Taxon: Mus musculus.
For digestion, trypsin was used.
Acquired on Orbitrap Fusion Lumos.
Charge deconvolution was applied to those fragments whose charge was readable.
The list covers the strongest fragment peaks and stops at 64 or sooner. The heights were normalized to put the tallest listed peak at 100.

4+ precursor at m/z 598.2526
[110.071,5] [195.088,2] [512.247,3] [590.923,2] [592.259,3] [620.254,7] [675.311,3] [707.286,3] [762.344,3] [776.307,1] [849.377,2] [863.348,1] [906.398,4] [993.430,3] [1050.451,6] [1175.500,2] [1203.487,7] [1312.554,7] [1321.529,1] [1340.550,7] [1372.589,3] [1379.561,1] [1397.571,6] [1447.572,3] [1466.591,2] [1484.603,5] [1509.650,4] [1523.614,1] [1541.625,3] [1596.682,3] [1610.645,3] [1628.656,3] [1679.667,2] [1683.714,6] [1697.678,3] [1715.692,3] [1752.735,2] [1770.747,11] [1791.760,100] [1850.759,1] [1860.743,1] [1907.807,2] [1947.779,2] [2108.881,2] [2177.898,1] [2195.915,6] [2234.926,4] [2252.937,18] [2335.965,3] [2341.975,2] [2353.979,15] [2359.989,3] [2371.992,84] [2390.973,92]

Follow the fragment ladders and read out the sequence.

The precursor sits at m/z 598.2526 with charge 4+, so the neutral mass is 2388.981 Da.

From the C-terminus, the y series, with water plus one proton (19.018) as its origin:
y ion 512.247: +493.229 = a stretch that the mass alone does not identify
y ion 675.311: +163.064 = Y
y ion 762.344: +87.033 = S
y ion 849.377: +87.033 = S
y ion 906.398: +57.021 = G
y ion 993.430: +87.032 = S
y ion 1050.451: +57.021 = G
y ion 1372.589: +322.138 = a stretch that the mass alone does not identify
y ion 1509.650: +137.061 = H
y ion 1596.682: +87.032 = S
y ion 1683.714: +87.032 = S
y ion 1770.747: +87.033 = S
y ion 1907.807: +137.060 = H
y ion 2108.881: +201.074 = a mass that would fit N + S
y ion 2195.915: +87.034 = S
y ion 2252.937: +57.022 = G
Delta mass, final y ion to intact peptide (MH+): 137.05 = H

b series, N-terminal residue first, counted from a proton (1.007):
b2 195.088: +194.081 = a mass that would fit G + H
b ion 620.254: +425.166 = a stretch that the mass alone does not identify
b ion 707.286: +87.032 = S
b ion 1203.487: +496.201 = a stretch that the mass alone does not identify
b ion 1340.550: +137.063 = H
b ion 1397.571: +57.021 = G
b ion 1484.603: +87.032 = S
b ion 1541.625: +57.022 = G
b ion 1628.656: +87.031 = S
b ion 1715.692: +87.036 = S

Between the cleavages of b 1203.487 and y 1372.589, by the precursor mass: 185.08 = a mass that would fit A + N, or G + Q

Partial sequence: HGS[gap 201.074]HSSSH[gap 185.08]HGSGSSY[gap 493.229].

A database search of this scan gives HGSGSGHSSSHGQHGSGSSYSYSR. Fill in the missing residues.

201.074 Da is GSG, whose residues add up to 201.075.
185.08 Da is GQ, whose residues add up to 185.080.
493.229 Da is SYSR, whose residues add up to 493.228.
The whole peptide comes to 2388.982 Da, against 2388.981 measured.

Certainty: 99%
Assigned peaks:
110.07 immonium H
195.09 b2
512.25 y4
590.92 y17^3
592.26 a7
620.25 b7
675.31 y5
707.29 b8
762.34 y6
776.31 b9-H2O
849.38 y7
863.35 b10-H2O
906.40 y8
993.43 y9
1050.45 y10
1175.50 a13
1203.49 b13
1312.55 a14
1340.55 b14
1372.59 y13
1379.56 b15-H2O
1397.57 b15
1466.59 b16-H2O
1484.60 b16
1509.65 y14
1523.61 b17-H2O
1541.63 b17
1596.68 y15
1610.65 b18-H2O
1628.66 b18
1683.71 y16
1697.68 b19-H2O
1715.69 b19
1752.74 y17-H2O
1770.75 y17
1860.74 b20-H2O
1907.81 y18
1947.78 b21-H2O
2108.88 y21
2177.90 y22-H2O
2195.92 y22
2234.93 y23-H2O
2252.94 y23